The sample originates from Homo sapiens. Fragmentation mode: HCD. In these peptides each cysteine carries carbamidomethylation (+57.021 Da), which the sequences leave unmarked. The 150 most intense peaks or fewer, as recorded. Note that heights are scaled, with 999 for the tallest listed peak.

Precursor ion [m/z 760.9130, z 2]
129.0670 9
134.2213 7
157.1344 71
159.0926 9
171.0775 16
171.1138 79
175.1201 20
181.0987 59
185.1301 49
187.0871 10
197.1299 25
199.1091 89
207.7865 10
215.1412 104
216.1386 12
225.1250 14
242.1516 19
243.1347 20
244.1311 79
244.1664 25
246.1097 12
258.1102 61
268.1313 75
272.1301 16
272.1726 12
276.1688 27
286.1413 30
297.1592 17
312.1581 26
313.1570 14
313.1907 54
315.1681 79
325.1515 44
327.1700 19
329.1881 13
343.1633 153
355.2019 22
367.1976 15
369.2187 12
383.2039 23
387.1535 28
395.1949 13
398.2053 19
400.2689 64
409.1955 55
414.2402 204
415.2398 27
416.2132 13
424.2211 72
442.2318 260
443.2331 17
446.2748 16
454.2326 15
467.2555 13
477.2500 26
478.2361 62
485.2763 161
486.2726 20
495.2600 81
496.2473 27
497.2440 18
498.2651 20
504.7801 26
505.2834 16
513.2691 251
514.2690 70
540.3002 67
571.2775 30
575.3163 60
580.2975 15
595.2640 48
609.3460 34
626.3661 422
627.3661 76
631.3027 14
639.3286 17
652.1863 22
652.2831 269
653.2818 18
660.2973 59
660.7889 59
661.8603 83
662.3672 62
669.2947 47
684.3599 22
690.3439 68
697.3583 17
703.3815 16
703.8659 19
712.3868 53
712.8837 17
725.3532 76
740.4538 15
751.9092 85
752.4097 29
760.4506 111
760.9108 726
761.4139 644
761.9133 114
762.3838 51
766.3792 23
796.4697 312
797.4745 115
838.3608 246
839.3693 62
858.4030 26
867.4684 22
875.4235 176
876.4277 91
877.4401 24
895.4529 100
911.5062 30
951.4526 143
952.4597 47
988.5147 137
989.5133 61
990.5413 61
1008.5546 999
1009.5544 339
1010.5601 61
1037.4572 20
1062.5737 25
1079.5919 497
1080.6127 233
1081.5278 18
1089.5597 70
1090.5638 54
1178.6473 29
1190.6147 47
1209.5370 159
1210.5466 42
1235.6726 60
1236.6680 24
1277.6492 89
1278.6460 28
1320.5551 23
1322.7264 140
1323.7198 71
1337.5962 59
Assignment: PTSGVAPDGIPERPK (confidence 0.99)
Chemical formula: C66H109N19O22
Monoisotopic mass: 1519.7995 Da
Mass error: +7.9 ppm
Cleavages seen: 11 of 14
Protein match: Protein KRBA1 (KRBA1, A5PL33)
Residues: 986-1000
Precursor neutral mass: 1519.811 Da
Residues whose order the peaks leave open: G9-I10, P11-E12, P14-K15
Matched peaks: 1008.55 [y9] | 760.91 [precursor++] | 761.41 [precursor++ isotope] | 1079.59 [y10] | 626.37 [y5] | 1009.55 [y9 isotope] | 796.47 [y7] | 442.23 [b5] | 513.27 [b6] | 414.24 [a5] | 485.28 [a6] | 343.16 [b4] | 1322.73 [y13] | 797.47 [y7 isotope] | 761.91 [precursor++ 2nd isotope] | 895.45 [b10] | 199.11 [b2] | 1277.65 [b13] | 751.91 [precursor-H2O++] | 661.86 [y13++] | 495.26 [b6-H2O] | 244.13 [SGV internal] | 315.17 [a4] | 171.11 [a2] | 627.37 [y5 isotope] | 725.35 [b8] | 268.13 [b3-H2O] | 424.22 [b5-H2O] | 1323.72 [y13 isotope] | 514.27 [b6 isotope] | 540.30 [y10++] | 400.27 [y3] | 662.37 [y13++ isotope] | 990.54 [y9-H2O] | 1010.56 [y9 2nd isotope] | 1235.67 [y12] | 181.10 [b2-H2O] | 712.39 [y14++] | 325.15 [b4-H2O] | 609.35 [y5-NH3] | 286.14 [b3] | 911.51 [y8] | 1178.65 [y11] | 752.41 [precursor-H2O++ isotope] | 1278.65 [b13 isotope] | 415.24 [a5 isotope] | 504.78 [y9++] | 244.17 [y2] | 1062.57 [y10-NH3] | 1236.67 [y12 isotope] | 383.20 [PER internal] | 703.87 [y14-NH3++] | 639.33 [b13++] | 712.88 [y14++ isotope] | 697.36 [a8] | 443.23 [b5 isotope] | 505.28 [y9++ isotope] | 703.38 [y14-H2O++] | 246.11 [TSG internal]